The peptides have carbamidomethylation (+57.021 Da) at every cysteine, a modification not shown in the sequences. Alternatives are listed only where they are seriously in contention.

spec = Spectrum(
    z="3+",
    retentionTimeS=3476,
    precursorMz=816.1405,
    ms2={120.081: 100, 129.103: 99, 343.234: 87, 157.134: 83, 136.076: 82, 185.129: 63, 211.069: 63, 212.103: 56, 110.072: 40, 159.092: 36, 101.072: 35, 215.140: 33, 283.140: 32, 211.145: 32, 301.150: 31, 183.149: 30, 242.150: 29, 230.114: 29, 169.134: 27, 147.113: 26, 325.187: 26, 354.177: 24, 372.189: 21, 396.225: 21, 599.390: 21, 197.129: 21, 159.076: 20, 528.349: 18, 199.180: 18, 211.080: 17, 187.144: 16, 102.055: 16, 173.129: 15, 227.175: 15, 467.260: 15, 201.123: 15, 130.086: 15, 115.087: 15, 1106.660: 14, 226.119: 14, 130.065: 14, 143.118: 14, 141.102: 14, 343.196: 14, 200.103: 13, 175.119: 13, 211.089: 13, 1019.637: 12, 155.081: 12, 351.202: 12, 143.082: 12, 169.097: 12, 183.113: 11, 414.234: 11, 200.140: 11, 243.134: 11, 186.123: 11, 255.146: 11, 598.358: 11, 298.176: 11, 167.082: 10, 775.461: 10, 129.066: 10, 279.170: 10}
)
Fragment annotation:
- 147.113: y1
- 343.234: y3
- 528.349: y5
- 599.390: y6
- 1019.637: y10
- 1106.660: y11
- 185.129: b2
- 242.150: b3
- 343.196: b4
- 414.234: b5
- 129.103: y1-H2O
- 130.086: y1-NH3
- 325.187: b4-H2O
- 396.225: b5-H2O
- 467.260: b6-H2O
- 157.134: a2
- 212.103: internal AGT-H2O
- 230.114: internal AGT
- 283.140: internal AQT-H2O
- 301.150: internal AQT
- 372.189: internal AAQT
- 101.072: Q immonium
- 102.055: E immonium
- 110.072: H immonium
Best candidate: LAGTAAAQTLLESLSGHLLAGKPVK
Confidence: 0.90
Mods: none
Calculated monoisotopic mass: 2445.3955 Da
Mass error: +1.7 ppm
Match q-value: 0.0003
Order not shown by the fragments: L1-A2, A6-L14, G16-L19, G21-K22, P23-V24

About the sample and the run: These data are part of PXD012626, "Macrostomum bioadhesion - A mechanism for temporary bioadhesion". The sample under study is from Macrostomum lignano. Recorded for this sample: strain: DV1. Digestion of the proteins employed trypsin. Recorded with HCD fragmentation (instrument: Q Exactive).